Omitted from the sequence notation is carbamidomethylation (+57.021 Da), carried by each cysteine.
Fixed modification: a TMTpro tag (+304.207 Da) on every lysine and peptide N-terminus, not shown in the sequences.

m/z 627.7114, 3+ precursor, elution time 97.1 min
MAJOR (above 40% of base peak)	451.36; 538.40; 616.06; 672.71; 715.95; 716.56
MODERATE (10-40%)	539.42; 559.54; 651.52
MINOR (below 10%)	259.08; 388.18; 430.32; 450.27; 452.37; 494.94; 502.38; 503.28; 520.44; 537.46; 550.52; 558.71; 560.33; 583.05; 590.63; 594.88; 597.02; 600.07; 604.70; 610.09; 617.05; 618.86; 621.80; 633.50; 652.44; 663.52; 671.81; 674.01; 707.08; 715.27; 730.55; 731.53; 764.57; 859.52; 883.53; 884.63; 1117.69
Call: IVAAAEEELLSK [near certain, 99%]
Calculated mass: 1880.1116 Da; Share of listed intensity explained: 79%; Bonds covered: 6 of 11; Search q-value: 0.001; Protein match: Pyruvate kinase (pyk, A0A5P2ANV2); Protein positions: 328-339; Species: Streptomyces venezuelae; Precursor neutral mass: 1880.112 Da
Peak annotations: [(430.32, "b6²⁺"), (451.36, "y1"), (452.37, "y1+i"), (494.94, "b7²⁺"), (538.40, "y2"), (539.42, "y2+i"), (559.54, "b8²⁺"), (616.06, "b9²⁺"), (633.50, "y3-H2O"), (651.52, "y3"), (652.44, "y3+i"), (672.71, "b10²⁺"), (715.95, "b11²⁺"), (859.52, "b6")]

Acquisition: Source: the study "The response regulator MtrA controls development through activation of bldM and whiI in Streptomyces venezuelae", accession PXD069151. Sample: Streptomyces venezuelae. Sample details: strain: NRRL B-65442; material: mycelium from agar colonies; time: 5 days; mixed channels: wild type and mtrA deletion, each on MYM agar and R2YE agar; genome: NZ_CP018074.1. The peptides result from digestion with trypsin. Fragmentation by CID; spectra measured on Orbitrap Eclipse. Fragments were measured at unit resolution, so match them within 0.5 m/z.